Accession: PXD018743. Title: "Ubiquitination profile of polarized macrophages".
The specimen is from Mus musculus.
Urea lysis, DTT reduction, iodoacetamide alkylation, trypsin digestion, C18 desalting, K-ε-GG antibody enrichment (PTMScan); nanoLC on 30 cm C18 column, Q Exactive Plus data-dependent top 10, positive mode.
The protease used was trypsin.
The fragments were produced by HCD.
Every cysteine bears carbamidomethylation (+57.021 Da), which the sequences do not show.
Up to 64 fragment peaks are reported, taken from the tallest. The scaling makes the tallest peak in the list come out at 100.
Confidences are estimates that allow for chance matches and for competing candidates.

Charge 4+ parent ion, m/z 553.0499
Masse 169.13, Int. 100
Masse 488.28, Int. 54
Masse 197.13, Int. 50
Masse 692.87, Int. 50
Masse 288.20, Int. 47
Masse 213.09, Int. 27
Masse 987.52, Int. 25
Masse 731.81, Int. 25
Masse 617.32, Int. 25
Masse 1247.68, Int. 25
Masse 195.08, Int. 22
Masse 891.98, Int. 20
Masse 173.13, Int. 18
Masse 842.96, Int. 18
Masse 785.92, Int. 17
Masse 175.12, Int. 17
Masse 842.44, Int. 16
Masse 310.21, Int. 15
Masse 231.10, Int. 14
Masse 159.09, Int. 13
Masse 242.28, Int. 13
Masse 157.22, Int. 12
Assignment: ETVPVLWHFLQK[+114.0429]EAELR
Confidence: 0.99
Modified residues: a diglycine remnant of ubiquitin on K12
Molecular formula: C102H157N27O28
Precursor mass error: +0.6 ppm
Intensity explained: 83%
Bonds covered: 11 of 16
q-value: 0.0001
Residues whose order the peaks leave open: E1-T2, V3-P4, F9-L10, Q11-K12, A14-E15
Explained peaks: immonium W at 159.09; int VP-CO at 169.13; y1 at 175.12; int VP at 197.13; b2-H2O at 213.09; b2 at 231.10; y2 at 288.20; int PVL at 310.21; y4 at 488.28; y5 at 617.32; y10++ at 692.87; y11++ at 785.92; y12++ at 842.44; y13++ at 891.98; y7 at 987.52; y9 at 1247.68